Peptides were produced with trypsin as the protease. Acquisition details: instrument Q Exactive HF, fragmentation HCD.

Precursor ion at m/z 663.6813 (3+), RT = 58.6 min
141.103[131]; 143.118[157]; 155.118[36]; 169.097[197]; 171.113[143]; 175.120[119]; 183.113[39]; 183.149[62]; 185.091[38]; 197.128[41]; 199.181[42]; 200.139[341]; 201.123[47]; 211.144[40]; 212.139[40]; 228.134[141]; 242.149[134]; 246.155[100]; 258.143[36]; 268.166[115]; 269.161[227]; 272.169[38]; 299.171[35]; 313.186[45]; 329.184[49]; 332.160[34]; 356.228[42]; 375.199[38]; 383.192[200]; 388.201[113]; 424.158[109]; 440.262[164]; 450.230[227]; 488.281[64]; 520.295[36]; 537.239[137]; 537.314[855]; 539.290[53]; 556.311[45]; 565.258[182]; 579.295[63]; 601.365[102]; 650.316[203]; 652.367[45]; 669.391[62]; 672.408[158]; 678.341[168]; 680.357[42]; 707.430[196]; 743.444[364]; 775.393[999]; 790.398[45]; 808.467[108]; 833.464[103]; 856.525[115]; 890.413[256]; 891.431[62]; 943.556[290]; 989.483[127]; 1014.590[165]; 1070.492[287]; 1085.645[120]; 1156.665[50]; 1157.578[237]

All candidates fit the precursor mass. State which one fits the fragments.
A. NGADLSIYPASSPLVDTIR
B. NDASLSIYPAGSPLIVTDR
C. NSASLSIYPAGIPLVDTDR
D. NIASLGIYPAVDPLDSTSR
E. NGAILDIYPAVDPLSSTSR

Chosen: D (NIASLGIYPAVDPLDSTSR).

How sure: secure
Annotated peaks: 175.120 -> y1, 200.139 -> a2, 228.134 -> b2, 258.143 -> internal-SLG, 268.166 -> internal-PAV, 299.171 -> b3, 329.184 -> internal-ASLG, 332.160 -> internal-YPA, 383.192 -> internal-PAVD, 388.201 -> y7++, 450.230 -> y4, 556.311 -> b6, 565.258 -> y5, 579.295 -> y11++, 652.367 -> b7-NH3, 669.391 -> b7, 678.341 -> y6, 775.393 -> y7, 890.413 -> y8, 989.483 -> y9, 1157.578 -> y11